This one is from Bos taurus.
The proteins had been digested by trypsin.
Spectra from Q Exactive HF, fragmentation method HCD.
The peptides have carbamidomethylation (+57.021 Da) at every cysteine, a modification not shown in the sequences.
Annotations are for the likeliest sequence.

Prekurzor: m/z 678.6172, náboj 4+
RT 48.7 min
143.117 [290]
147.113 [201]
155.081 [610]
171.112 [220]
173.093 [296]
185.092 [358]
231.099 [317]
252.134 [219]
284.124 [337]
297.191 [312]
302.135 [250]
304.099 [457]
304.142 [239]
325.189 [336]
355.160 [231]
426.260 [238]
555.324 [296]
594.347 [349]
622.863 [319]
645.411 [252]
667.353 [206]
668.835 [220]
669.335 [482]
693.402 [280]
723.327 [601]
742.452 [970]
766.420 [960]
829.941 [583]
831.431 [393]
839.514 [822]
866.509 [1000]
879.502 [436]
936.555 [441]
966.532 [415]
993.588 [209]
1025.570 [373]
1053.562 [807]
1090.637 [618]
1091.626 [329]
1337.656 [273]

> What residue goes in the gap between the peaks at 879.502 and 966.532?
Here the gap is 87.030, a match for serine (S) with its residue mass of 87.032.

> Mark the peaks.
a2 143.117 | y1 147.113 | internal GP 155.081 | b2 171.112 | internal TA 173.093 | internal SP 185.092 | internal TE 231.099 | internal GPP 252.134 | internal EGP 284.124 | internal LPN 325.189 | b5 555.324 | y12^2 594.347 | y13^2 622.863 | y6 645.411 | y7 742.452 | b7 766.420 | y17^2 829.941 | y8 839.514 | b8 879.502 | y9 936.555 | b9 966.532 | y10 993.588 | a10 1025.570 | b10 1053.562 | y11 1090.637

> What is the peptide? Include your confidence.
VADRLPNLSSPSTEGPPGPPPGTALRK (99%)